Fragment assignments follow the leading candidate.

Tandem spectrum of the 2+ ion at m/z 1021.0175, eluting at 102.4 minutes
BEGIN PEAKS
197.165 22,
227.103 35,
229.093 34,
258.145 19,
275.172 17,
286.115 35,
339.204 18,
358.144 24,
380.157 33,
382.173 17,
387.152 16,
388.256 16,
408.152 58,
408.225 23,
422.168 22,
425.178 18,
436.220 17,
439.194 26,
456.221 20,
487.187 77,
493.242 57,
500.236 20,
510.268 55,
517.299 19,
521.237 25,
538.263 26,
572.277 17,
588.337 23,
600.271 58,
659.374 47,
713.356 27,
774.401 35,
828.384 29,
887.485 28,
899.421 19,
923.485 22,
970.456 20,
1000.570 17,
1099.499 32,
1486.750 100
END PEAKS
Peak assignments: y2 +QK 275.17 | y3 +I 388.26 | y4 +E 517.30 | y5 +A 588.34 | y6 +A 659.37 | y7 +D 774.40 | y8 +I 887.49 | y9 +I 1000.57 | y13 1486.75 | b5 456.22 | y2-NH3 258.15 | b4-NH3 382.17 | b5-NH3 439.19 | b6-NH3 538.26 | NNG internal 286.12 | PEM internal 358.14 | DAAE internal 387.15 | PEME internal 487.19 | PEMEI internal 600.27 | PEMEII internal 713.36
Suggested sequence: GLNNGVPEMEIIDAAEIQK (prob. 99%)
Molecular formula: C87H145N23O31S; Error: +0.3 ppm; Bond coverage: 10 of 18; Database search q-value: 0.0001; Protein's organism: Fusobacterium nucleatum; Observed mass: 2040.020 Da

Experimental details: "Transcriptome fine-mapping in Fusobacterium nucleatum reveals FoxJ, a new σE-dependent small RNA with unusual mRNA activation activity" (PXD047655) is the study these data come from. Organism: Fusobacterium nucleatum subsp. nucleatum ATCC 23726. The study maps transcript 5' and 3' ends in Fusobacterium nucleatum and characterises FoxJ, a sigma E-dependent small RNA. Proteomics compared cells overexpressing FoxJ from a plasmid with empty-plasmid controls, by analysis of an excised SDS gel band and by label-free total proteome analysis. Sample details: strain: ATCC 23726; material: cells; genome: NZ_CP028109.1. Proteolysis was carried out with trypsin. Acquisition: HCD on Orbitrap Fusion.